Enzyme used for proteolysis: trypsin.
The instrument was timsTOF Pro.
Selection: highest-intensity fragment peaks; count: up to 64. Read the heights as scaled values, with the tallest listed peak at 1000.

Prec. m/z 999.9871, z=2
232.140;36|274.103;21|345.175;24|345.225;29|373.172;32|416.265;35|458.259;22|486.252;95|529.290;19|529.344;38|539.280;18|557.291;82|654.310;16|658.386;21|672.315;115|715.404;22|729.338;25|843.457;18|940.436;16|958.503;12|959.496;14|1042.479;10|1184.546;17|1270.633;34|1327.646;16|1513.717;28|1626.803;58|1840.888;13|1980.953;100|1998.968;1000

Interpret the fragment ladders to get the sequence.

The precursor, m/z 999.9871 with charge state 2+, has neutral mass 1997.960 Da.

From a start of water plus a proton (19.018), the y ions read from the C-terminal end:
y2 232.140: +213.122 = maybe G + R, or N + V; order not shown
y3 345.225: +113.085 = L/I
y4 416.265: +71.040 = A
y5 529.344: +113.079 = L/I
y6 658.386: +129.042 = E
y7 715.404: +57.018 = G
y8 843.457: +128.053 = Q
y9 958.503: +115.046 = D
y? 1270.633: +312.130 = an unresolved gap
y? 1327.646: +57.013 = G
y? 1513.717: +186.071 = maybe W, or A + D, or E + G; order not shown
y? 1626.803: +113.086 = L/I
y? 1840.888: +214.085 = maybe D + V; order not shown
Interval from the last y ion to the full peptide (MH+): 158.08 = maybe A + S, or G + T; order not shown

b series read N-terminus first; origin at a proton (1.007):
b? 274.103: +273.096 = maybe C(+57.02) + L/I, or S + W; order not shown
b? 373.172: +99.069 = V
b? 486.252: +113.080 = L/I
b? 557.291: +71.039 = A
b? 672.315: +115.024 = D
b? 729.338: +57.023 = G
b? 940.436: +211.098 = maybe N + P; order not shown

From b 274.103, y 1840.888 and the neutral mass: 115.02 = D
From b 940.436, y 958.503 and the neutral mass: 101.04 = T

So far the sequence reads {158.08}DVLADG{211.098}TDQGELAL{213.122}, with masses in place of the unread parts. L is written for L/I.

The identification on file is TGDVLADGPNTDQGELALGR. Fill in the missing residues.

158.08: TG, 158.069 by calculation
211.098: PN, 211.096 by calculation
213.122: GR, 213.123 by calculation
Calculated mass 1997.965 Da; observed 1997.960 Da.

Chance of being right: 99%
Fragment annotation: [(232.140, "y2"), (274.103, "b3"), (345.175, "a4"), (345.225, "y3"), (373.172, "b4"), (416.265, "y4"), (458.259, "a5"), (486.252, "b5"), (529.344, "y5"), (539.280, "b6-H2O"), (557.291, "b6"), (654.310, "b7-H2O"), (658.386, "y6"), (672.315, "b7"), (715.404, "y7"), (729.338, "b8"), (843.457, "y8"), (940.436, "b10"), (958.503, "y9"), (1270.633, "y12"), (1327.646, "y13"), (1513.717, "y15"), (1626.803, "y16"), (1840.888, "y18"), (1998.968, "precursor")]